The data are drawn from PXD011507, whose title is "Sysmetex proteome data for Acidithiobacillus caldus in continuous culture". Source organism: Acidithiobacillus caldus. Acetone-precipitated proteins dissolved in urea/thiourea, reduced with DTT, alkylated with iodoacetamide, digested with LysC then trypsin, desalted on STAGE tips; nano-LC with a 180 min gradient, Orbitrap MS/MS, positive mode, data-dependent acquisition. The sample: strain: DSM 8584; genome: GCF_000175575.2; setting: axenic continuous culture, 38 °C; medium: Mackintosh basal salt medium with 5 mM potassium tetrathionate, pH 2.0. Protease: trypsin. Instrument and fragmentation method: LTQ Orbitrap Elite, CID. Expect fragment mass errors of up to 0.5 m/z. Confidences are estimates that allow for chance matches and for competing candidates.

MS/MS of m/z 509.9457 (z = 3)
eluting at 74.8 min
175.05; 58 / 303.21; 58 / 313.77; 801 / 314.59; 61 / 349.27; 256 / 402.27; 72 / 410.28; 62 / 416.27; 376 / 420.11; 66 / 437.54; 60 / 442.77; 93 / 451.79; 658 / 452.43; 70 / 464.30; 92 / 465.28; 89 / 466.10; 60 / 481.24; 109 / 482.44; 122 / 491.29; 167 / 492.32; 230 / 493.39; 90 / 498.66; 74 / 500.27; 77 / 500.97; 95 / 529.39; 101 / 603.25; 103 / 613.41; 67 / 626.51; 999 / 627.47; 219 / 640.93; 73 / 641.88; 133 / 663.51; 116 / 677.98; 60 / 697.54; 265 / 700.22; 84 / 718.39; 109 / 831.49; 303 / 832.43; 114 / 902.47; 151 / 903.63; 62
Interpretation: SDLESWIAPILQR, 99%
Calculated mass: 1526.8093 Da
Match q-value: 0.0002
Protein match: Chaperone protein HscA homolog (hscA, A0A1E7YJM3)
Organism: Acidithiobacillus caldus
Observed mass: 1526.815 Da
Residues whose order the peaks leave open: S1-D2, L3-W6, Q12-R13
Ions assigned: y2 at 303.21, y4 at 529.39, y5 at 626.51, y5++ at 313.77, y6 at 697.54, y6++ at 349.27, y11++ at 663.51, b6 at 718.39, b7 at 831.49, b8 at 902.47, b8++ at 451.79, b9++ at 500.27, b11++ at 613.41, b8-H2O++ at 442.77, b9-H2O++ at 491.29, y3 or b7++ at 416.27, y5 13C at 627.47, b7 13C at 832.43, b8 13C at 903.63